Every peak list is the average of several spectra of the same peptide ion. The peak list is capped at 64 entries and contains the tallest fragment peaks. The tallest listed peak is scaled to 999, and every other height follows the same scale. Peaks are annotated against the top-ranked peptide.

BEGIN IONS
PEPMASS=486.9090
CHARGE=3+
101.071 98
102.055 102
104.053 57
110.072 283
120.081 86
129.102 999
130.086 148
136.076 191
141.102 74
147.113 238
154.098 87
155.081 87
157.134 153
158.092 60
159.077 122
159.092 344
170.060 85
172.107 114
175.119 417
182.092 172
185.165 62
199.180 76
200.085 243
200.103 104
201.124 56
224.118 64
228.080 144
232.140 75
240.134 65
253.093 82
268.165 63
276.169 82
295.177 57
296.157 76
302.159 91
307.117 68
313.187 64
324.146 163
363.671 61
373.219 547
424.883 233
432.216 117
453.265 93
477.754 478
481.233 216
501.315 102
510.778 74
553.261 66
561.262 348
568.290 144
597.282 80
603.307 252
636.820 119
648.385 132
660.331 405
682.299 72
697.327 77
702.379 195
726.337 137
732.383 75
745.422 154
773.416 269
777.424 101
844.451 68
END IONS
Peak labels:
373.219	y3+
175.119	y1+
159.092	W immonium
110.072	H immonium
424.883	y10+++
481.233	parent-NH3+++
324.146	b2+
568.290	y9++
648.385	y5+
636.820	y10++
102.055	E immonium
501.315	y4+
777.424	y6+
453.265	y7++
120.081	F immonium
276.169	y2+
510.778	y8++
682.299	b5+
158.092	y1-NH3+
What it could be:
1) WHDN(deam)KEFKPTR (prob. 0.99)
Mods: deamidation on N4 | Elemental formula: C66H95N19O19

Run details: Sample source (organism): Escherichia coli. The technique used to fragment the peptides was HCD.